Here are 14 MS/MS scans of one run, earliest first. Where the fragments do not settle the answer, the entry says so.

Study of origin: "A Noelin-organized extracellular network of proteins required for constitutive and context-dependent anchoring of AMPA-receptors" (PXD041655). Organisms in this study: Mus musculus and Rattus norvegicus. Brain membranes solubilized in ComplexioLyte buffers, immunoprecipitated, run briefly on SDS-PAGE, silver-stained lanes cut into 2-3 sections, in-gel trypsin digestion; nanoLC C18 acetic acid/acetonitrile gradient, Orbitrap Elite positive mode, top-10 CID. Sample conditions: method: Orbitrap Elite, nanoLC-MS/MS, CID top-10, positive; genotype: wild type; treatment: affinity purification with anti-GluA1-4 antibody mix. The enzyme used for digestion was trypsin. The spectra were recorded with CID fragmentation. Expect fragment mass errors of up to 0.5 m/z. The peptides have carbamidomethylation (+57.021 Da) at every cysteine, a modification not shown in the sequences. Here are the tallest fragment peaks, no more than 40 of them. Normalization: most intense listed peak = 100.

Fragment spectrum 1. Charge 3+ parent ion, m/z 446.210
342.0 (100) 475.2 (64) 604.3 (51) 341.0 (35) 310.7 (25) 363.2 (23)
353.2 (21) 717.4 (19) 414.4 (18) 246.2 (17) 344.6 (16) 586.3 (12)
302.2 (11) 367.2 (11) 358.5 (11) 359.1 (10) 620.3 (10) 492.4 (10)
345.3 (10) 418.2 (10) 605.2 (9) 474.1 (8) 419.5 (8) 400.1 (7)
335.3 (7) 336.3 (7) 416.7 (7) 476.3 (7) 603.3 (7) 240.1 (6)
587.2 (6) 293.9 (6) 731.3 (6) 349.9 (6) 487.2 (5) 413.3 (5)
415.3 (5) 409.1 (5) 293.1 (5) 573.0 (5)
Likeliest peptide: KN(-nh3)HEQLEGNER - weak
Fragment ions:
y4: 475.2
y5: 604.3
b5++: 310.7
b3: 363.2
y6: 717.4
y7-H2O++: 414.4
y5-H2O: 586.3
b6++: 367.2
y6++: 359.1
b5: 620.3
b3-H2O or b9+++: 345.3
y3: 418.2
y5 13C: 605.2
y3-H2O: 400.1
y4 13C: 476.3

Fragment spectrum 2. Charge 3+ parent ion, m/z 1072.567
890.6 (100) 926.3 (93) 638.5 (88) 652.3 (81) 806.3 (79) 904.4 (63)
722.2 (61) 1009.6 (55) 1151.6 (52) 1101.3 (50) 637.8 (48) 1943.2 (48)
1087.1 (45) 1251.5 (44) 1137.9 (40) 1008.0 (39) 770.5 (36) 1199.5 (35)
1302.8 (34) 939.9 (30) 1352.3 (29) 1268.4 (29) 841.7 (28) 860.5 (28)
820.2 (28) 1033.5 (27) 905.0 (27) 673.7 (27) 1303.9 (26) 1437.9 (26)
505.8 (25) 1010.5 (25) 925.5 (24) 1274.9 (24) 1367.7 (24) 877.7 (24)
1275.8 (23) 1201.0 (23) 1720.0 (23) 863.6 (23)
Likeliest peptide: EAASGVTVTVT(fo)GPPAAPAPAPAPPAPAAPAPGTLSK - very weak; alternatively (fo)-EAASGVTVTVTGPPAAPAPAPAPPAPAAPAPGTLSK - very weak; alternatively EAASGVTVT(fo)VTGPPAAPAPAPAPPAPAAPAPGTLSK - very weak; alternatively EAAS(fo)GVTVTVTGPPAAPAPAPAPPAPAAPAPGTLSK - very weak
Too few site-determining ions to place the modification firmly.
Fragment ions for the leading candidate:
y18++: 806.3
y16++: 722.2
y11: 1009.6
y26++: 1151.6
y14++: 637.8
y25++: 1087.1
y28++: 1251.5
y8: 770.5
y19++ or y9: 841.7
y15++ or y7: 673.7
b16: 1437.9
y11 13C: 1010.5
y21++: 925.5
y14: 1274.9
y14 13C: 1275.8
y27++: 1201.0

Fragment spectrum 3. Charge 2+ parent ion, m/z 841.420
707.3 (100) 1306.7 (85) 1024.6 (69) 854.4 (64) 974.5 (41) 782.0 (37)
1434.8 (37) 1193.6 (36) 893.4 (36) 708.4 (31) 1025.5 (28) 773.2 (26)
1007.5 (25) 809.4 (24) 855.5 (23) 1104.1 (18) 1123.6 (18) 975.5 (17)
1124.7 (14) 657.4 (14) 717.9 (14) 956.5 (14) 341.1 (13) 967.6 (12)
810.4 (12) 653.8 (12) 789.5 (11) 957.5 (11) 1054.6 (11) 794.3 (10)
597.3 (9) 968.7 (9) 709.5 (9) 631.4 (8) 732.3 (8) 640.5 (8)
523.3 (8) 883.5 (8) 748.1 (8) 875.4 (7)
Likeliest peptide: GEVSGQVGLFPSNYVK via the M+1 peak - strong
Explained intensity: 56%
Order not fixed by the main ion series: G1-E2, V3-Q6, P11-S12, N13-K16
Fragment ions:
y6: 707.3
y9: 1024.6
y7: 854.4
b10: 974.5
y6 13C: 708.4
y9 13C: 1025.5
y9-NH3: 1007.5
b9-H2O: 809.4
y7 13C: 855.5
y10: 1123.6
b10 13C: 975.5
y10 13C: 1124.7
b7: 657.4
b10-H2O: 956.5
y8: 967.6
b11-NH3: 1054.6
y8 13C: 968.7
y4: 523.3
y14++: 748.1

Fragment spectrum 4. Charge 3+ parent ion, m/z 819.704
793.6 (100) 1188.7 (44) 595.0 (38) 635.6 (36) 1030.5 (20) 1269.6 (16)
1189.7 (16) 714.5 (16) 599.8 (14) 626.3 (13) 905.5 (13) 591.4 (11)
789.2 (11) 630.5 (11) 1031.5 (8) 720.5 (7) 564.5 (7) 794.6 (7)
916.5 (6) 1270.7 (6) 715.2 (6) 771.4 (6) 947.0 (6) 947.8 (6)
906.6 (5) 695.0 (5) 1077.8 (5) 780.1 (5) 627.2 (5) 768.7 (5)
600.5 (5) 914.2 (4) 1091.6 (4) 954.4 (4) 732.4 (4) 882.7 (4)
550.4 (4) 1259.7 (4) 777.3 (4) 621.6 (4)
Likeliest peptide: RGN(deam)AGDCLANPAAPWGQGIDMER - strong; alternatively R(cit)GNAGDCLANPAAPWGQGIDMER - very weak
Too few site-determining ions to place the modification firmly.
Explained intensity: 61%
Order not fixed by the main ion series: R1-C7, L8-A9, G16-Q17, G18-I19, D20-M21, E22-R23
Fragment ions for the leading candidate:
y10: 1188.7
y10++: 595.0
b13++: 635.6
b10: 1030.5
b13: 1269.6
y10 13C: 1189.7
y13++ or b7-H2O: 714.5
b12++: 599.8
b13-H2O++: 626.3
y8: 905.5
y11++: 630.5
b10 13C: 1031.5
y6: 720.5
b11++: 564.5
b9: 916.5
b13 13C: 1270.7
y14++: 771.4
y8 13C: 906.6
b21++: 1077.8
y9: 1091.6
b7: 732.4
y4: 550.4
y11: 1259.7

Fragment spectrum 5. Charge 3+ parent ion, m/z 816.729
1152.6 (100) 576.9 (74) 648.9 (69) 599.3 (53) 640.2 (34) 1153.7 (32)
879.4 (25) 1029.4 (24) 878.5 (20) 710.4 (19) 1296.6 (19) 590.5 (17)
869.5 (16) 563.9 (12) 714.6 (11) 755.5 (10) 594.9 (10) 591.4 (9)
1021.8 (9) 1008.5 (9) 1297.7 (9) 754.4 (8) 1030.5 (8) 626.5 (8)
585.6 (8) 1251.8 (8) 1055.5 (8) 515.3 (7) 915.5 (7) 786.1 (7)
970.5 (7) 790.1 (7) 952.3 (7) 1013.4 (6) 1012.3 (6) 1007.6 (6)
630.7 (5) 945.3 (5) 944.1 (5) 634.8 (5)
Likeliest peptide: RGNAGDCLANPAVPWGQGVE(-h2o)IER - very weak; alternatively RGNAGDCLANPAVPWGQGVEIE(-h2o)R - very weak
Too few site-determining ions to place the modification firmly.
Fragment ions for the leading candidate:
y10: 1152.6
y10++: 576.9
b13++: 648.9
b12++: 599.3
b13-H2O++ or b13-NH3++: 640.2
y10 13C: 1153.7
b10: 1029.4
y13++: 710.4
b13: 1296.6
b12-H2O++: 590.5
y8: 869.5
b11++: 563.9
b13 13C: 1297.7
b10 13C: 1030.5
y11++: 626.5
y11: 1251.8
y9: 1055.5
b10++: 515.3
b9: 915.5
b10-NH3: 1012.3
b20-H2O++: 1007.6

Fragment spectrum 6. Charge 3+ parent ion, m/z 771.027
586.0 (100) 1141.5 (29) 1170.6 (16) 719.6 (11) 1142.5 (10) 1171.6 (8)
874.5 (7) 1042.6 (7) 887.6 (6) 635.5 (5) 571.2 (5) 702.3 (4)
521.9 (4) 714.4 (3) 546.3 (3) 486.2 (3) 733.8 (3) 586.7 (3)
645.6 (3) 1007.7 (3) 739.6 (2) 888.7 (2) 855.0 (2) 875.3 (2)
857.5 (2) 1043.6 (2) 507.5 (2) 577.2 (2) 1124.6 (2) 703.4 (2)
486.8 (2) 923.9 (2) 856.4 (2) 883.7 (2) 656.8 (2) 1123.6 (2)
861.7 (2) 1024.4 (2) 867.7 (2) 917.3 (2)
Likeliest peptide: GN(deam)AGDCLANPAVPWGQGVEIER - weak; alternatively GNAGDCLAN(deam)PAVPWGQGVEIER - very weak
Too few site-determining ions to place the modification firmly.
Fragment ions for the leading candidate:
y10++: 586.0
b12: 1141.5
y10: 1170.6
y13++: 719.6
b12 13C: 1142.5
y10 13C: 1171.6
b11: 1042.6
y8: 887.6
y11++: 635.5
b11++: 521.9
y4: 546.3
y5: 645.6
y8 13C: 888.7
b9-NH3: 857.5
b11 13C: 1043.6
b12-NH3: 1124.6

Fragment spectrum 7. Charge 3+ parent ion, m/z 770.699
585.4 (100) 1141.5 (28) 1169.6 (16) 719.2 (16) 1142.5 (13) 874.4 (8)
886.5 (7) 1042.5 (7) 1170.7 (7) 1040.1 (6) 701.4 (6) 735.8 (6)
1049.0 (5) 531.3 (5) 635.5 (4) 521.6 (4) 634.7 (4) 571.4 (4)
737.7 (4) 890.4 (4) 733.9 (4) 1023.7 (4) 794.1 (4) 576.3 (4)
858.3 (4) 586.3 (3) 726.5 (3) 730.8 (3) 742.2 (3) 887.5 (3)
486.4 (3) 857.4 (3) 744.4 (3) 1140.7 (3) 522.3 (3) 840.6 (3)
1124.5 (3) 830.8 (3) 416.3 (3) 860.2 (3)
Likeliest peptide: GN(deam)AGDCLANPAVPWGQGIDIQR - moderate; alternatively GNAGDCLAN(deam)PAVPWGQGIDIQR - very weak
Too few site-determining ions to place the modification firmly.
Fragment ions for the leading candidate:
y10++: 585.4
b12: 1141.5
y10: 1169.6
y13++: 719.2
b12 13C: 1142.5
b9: 874.4
y8: 886.5
b11: 1042.5
y10 13C: 1170.7
y6: 701.4
y4: 531.3
b12++: 571.4
b6: 576.3
y8 13C: 887.5
b9-NH3: 857.4
b12-NH3: 1124.5
y3: 416.3

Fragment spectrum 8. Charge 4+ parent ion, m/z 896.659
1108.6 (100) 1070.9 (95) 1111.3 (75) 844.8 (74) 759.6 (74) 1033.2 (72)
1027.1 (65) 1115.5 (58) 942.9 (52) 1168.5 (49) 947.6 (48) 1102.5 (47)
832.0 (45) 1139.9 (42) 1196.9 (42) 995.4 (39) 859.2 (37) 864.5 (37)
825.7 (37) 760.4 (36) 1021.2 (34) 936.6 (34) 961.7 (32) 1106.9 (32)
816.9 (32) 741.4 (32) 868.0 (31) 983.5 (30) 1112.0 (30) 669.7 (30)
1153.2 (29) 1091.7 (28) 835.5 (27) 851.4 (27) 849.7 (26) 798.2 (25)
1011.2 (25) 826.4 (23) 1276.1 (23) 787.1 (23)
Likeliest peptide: none found

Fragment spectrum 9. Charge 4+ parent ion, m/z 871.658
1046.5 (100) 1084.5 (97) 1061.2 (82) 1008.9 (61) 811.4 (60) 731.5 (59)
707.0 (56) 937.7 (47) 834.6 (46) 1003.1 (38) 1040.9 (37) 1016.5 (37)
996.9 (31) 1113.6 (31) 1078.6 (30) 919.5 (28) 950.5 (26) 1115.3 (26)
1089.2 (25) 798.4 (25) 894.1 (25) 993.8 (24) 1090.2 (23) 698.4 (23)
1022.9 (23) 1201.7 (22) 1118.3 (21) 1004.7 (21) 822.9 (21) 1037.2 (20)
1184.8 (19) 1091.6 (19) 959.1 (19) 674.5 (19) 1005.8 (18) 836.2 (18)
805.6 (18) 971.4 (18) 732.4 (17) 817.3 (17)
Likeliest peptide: KESESCDCLQGFQLTHSLGGGTGS(fo)GMGTLLISK - very weak
Fragment ions:
b31+++: 1084.5
b18++: 1061.2
b29+++: 1008.9
y7: 731.5
b27+++: 937.7
y9: 919.5
b20++: 1118.3
b17++: 1004.7
y11: 1091.6
y6: 674.5
b7: 836.2
b28+++: 971.4
y7 13C: 732.4

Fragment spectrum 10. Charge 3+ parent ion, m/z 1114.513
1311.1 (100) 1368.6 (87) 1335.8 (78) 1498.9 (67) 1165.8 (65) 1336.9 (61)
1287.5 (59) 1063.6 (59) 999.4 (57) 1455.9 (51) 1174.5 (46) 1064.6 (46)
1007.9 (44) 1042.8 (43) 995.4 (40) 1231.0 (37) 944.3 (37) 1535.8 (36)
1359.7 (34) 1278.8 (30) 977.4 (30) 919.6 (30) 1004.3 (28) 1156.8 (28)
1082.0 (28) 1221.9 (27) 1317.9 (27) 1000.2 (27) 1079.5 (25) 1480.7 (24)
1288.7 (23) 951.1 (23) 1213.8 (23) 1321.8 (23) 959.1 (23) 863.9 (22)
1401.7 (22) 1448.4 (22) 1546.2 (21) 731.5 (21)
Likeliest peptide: ESESCD(me)CLQGFQLTHSLGGGTGSGMGTLLISK - very weak; alternatively ESE(me)SCDCLQGFQLTHSLGGGTGSGMGTLLISK - very weak; alternatively E(me)SESCDCLQGFQLTHSLGGGTGSGMGTLLISK - very weak
Too few site-determining ions to place the modification firmly.
Fragment ions for the leading candidate:
y26++: 1311.1
y15: 1335.8
y29++: 1498.9
y15 13C: 1336.9
y11: 1063.6
y24++: 1174.5
y11 13C: 1064.6
y21++: 1007.9
y30+++: 1042.8
b8: 995.4
y25++: 1231.0
y20++: 944.3
y17: 1535.8
y14: 1278.8
b8-H2O: 977.4
y9: 919.6
b17++: 1004.3
y22++: 1082.0
y25-H2O++ or y13: 1221.9
y7: 731.5

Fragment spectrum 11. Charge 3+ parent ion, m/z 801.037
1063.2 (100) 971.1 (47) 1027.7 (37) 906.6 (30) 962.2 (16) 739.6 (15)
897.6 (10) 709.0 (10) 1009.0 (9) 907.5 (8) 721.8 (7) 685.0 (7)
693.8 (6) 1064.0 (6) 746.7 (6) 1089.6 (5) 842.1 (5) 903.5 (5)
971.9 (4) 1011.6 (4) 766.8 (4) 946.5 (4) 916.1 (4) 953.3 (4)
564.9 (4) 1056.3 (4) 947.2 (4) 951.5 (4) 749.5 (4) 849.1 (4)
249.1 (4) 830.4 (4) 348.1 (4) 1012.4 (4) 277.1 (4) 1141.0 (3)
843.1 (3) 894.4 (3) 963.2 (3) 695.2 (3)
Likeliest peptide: YLALES(fo)MCTLASSEFSHEAVK - very weak; alternatively YLALESMCTLAS(fo)SEFSHEAVK - very weak; alternatively YLALESMCTLASS(fo)EFSHEAVK - very weak
Too few site-determining ions to place the modification firmly.
Fragment ions for the leading candidate:
y19++: 1063.2
y17++: 971.1
y18++: 1027.7
y16++: 906.6
y17-H2O++: 962.2
y16-H2O++: 897.6
y19+++: 709.0
b12++: 685.0
y8: 946.5
y15++: 849.1
a2: 249.1
b3: 348.1
b2: 277.1

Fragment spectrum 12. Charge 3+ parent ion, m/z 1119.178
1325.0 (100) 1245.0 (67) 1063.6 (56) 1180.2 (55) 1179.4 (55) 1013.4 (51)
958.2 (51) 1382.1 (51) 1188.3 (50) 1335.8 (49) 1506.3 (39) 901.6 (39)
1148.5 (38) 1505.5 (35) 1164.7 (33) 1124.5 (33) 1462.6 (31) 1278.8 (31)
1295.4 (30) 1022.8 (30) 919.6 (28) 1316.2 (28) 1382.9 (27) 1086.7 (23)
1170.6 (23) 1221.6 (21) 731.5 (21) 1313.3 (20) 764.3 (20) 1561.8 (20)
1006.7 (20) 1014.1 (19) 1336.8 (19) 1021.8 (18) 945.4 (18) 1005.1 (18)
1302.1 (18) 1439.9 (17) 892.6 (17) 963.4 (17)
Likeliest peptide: ESESCDCLQGFQLTHS(fo)LGGGTGSGMGTLLISK - weak; alternatively ESESCDCLQGFQLT(fo)HSLGGGTGSGMGTLLISK - very weak
Too few site-determining ions to place the modification firmly.
Fragment ions for the leading candidate:
y26++: 1325.0
y25++: 1245.0
y11: 1063.6
y20++: 958.2
y27++: 1382.1
y24++: 1188.3
y15: 1335.8
y19++: 901.6
b10-H2O: 1148.5
b29++ or y29++: 1505.5
y12: 1164.7
y23++: 1124.5
y28++: 1462.6
y14: 1278.8
y9: 919.6
y22-H2O++: 1086.7
y13: 1221.6
y7: 731.5
b25++: 1313.3
y10: 1006.7
y15 13C: 1336.8
b16-H2O++: 945.4
y19-H2O++: 892.6
b8-H2O: 963.4

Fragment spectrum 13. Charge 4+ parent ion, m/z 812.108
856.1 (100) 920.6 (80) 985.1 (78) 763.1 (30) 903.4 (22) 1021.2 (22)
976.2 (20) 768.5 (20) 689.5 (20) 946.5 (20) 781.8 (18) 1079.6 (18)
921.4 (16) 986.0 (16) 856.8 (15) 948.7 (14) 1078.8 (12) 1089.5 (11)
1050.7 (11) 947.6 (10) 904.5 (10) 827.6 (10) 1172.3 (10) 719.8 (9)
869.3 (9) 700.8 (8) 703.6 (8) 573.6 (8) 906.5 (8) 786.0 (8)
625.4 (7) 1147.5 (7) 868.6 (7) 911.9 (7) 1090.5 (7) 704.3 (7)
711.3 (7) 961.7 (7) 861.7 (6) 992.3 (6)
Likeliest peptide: AFVHWYVGEGMEEGEFS(fo)EAREDMAALEK - very weak
Fragment ions:
y15++: 856.1
y16++: 920.6
y17++: 985.1
y13++ or y20+++: 763.1
b7: 903.4
b13++: 768.5
y12++: 689.5
y21+++: 781.8
y19++: 1078.8
b9: 1089.5
y18++: 1050.7
b7 13C: 904.5
y14++: 827.6
y21++: 1172.3
y19+++: 719.8
y23+++: 869.3
y18+++: 700.8
y8: 906.5
b9 13C: 1090.5
b17++: 992.3

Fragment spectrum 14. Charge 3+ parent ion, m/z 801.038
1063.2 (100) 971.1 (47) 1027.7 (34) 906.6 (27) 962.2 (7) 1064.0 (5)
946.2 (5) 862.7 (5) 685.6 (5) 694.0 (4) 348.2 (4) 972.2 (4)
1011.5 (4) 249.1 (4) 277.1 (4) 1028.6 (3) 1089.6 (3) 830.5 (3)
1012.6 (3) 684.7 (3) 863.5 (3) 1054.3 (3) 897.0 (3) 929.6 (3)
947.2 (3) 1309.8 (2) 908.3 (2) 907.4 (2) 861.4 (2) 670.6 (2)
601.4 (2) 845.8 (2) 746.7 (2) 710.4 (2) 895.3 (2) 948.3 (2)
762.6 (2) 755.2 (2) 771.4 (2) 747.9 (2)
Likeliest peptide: YLALESMCTLAS(fo)SEFSHEAVK - very weak; alternatively YLALESMCT(fo)LASSEFSHEAVK - very weak; alternatively YLALESMCTLASS(fo)EFSHEAVK - very weak
Too few site-determining ions to place the modification firmly.
Fragment ions for the leading candidate:
y19++: 1063.2
y17++: 971.1
y18++: 1027.7
y16++: 906.6
b3: 348.2
a2: 249.1
b2: 277.1
b12++: 684.7
y11-H2O++: 601.4